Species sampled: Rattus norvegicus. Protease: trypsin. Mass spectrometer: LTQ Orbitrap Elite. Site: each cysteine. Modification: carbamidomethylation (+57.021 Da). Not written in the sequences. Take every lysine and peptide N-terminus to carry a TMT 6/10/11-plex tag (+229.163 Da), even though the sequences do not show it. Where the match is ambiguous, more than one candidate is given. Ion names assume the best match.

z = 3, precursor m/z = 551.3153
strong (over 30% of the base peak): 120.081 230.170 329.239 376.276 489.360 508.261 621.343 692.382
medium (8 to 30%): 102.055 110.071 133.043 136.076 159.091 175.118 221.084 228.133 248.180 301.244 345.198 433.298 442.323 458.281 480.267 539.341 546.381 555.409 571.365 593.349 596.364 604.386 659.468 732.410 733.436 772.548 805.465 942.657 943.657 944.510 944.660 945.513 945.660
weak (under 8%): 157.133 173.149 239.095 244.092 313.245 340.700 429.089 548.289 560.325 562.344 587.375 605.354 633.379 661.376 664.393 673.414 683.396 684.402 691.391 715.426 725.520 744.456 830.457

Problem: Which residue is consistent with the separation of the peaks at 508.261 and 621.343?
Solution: Delta = 113.082; match: leucine or isoleucine (L/I) (residue mass 113.084).

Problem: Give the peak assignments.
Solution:
376.276 y1 +K
489.360 y2 +L
604.386 y3 +D
733.436 y4 +E
345.198 b1 +D
508.261 b2 +Y
621.343 b3 +I
692.382 b4 +A
805.465 b5 +L
715.426 y4-H2O
480.267 a2
593.349 a3
228.133 internal LN
244.092 internal NE
102.055 immonium E
136.076 immonium Y
230.170 tag ion

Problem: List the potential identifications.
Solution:
  DYIALNEDLK (prob. 0.90)
  DYLALNEDLK (prob. 0.10)

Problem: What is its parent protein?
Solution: Class I histocompatibility antigen, Non-RT1.A alpha-1 chain (RT1-Aw2, P15978), residues 146 to 155; it is shared, with other genes numbering 67.

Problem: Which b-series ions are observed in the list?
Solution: b1, b2, b3, b4 and b5.

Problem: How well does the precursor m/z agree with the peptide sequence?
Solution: m/z calculated: 551.3151. Resulting error: +0.4 ppm.